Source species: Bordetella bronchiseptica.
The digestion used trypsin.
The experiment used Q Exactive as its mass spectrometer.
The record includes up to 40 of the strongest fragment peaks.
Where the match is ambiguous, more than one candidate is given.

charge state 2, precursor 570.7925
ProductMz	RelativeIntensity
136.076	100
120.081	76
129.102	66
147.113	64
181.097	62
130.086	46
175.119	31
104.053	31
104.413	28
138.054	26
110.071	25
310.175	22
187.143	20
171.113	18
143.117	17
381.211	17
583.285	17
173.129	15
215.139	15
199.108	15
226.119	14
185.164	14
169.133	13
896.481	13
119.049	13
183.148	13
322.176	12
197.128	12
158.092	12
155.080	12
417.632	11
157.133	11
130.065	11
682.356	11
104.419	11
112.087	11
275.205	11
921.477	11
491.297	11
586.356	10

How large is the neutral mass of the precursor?
Using (m/z − 1.00728) × 2, the mass is 1139.570 Da.

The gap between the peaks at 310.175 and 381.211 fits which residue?
The interval measures 71.036 and matches alanine (A), residue mass 71.037.

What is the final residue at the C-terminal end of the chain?
Lysine (K).

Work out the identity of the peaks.
- M immonium, 104.05
- y1-18, 129.10
- y1-17, 130.09
- Y immonium, 136.08
- y1, 147.11
- b2-64, 181.10
- y2, 310.18
- y3, 381.21
- y5, 583.29
- y6, 682.36
- y8, 896.48

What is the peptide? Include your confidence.
M[+15.9949]PTLVAMAYK [high]

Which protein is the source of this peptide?
Citrate synthase (gltA, A0ABR4RII2), residues 173 to 182.

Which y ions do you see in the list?
y1, y2, y3, y5, y6 and y8.

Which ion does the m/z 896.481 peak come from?
mz=896.481; ion=y8; description=the last 8 residues (TLVAMAYK), charge 1+